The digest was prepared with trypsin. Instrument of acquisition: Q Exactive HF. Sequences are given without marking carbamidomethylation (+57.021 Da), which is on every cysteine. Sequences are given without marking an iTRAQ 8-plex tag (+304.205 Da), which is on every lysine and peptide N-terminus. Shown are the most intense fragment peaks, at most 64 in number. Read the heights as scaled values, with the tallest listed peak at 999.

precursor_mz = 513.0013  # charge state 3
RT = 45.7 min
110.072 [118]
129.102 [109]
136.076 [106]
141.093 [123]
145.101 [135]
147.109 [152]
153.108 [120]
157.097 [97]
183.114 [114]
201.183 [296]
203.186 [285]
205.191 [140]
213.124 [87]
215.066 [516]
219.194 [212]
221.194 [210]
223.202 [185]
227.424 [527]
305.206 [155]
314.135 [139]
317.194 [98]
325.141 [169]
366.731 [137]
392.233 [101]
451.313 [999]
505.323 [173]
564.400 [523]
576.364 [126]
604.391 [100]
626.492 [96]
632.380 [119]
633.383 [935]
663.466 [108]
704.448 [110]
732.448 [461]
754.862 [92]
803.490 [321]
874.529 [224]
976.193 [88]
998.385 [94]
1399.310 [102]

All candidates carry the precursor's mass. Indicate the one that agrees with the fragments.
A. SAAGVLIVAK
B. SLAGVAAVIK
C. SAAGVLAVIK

SLAGVAAVIK (B). b and y ions matched: 2 for A, 9 for B and 5 for C.

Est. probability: 0.99
Fragment annotation: 451.313 (y1); 564.400 (y2); 663.466 (y3); 505.323 (b2); 576.364 (b3); 633.383 (b4); 732.448 (b5); 803.490 (b6); 874.529 (b7); 129.102 (internal GV-CO); 157.097 (internal GV)